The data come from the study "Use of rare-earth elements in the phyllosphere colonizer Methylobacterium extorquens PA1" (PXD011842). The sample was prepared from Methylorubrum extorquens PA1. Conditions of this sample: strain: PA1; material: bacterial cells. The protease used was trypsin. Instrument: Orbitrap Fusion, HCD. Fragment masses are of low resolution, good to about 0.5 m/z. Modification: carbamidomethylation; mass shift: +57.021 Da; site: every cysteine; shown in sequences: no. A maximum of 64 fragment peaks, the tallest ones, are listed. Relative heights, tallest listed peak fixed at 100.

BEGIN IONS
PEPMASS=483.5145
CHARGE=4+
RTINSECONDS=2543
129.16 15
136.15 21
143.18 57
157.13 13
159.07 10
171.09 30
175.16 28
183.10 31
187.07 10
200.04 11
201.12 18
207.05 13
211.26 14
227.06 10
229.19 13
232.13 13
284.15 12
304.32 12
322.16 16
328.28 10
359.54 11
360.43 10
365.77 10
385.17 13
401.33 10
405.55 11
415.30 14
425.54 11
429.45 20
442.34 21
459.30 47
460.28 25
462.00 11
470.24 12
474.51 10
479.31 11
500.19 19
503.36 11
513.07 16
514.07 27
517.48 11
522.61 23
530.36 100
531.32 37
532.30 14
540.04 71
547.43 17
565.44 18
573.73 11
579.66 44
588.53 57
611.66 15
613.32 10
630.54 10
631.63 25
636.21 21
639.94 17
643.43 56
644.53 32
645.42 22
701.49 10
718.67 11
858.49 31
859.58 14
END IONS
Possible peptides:
1) EVAKHPETGEPILANLGR (secure, 99%)
Precursor mass error: +0.9 ppm
Explained intensity: 37%
Bond coverage: 9 of 17
Protein: DNA topoisomerase 1 (topA, A0AAX3WAC4)
Organism: Methylorubrum extorquens
Neutral mass: 1930.029 Da
Order not shown by the fragments: E1-V2, A3-H5, P6-E10, N15-L16
Peak assignments: 157.13 is y1-H2O, 175.16 is y1, 201.12 is a2, 229.19 is b2, 232.13 is y2, 328.28 is y3-NH3, 459.30 is y4, 479.31 is precursor-H2O++++, 530.36 is y5, 531.32 is y5 iso1, 540.04 is b10++, 565.44 is b5, 588.53 is b11++, 643.43 is y6, 701.49 is b13++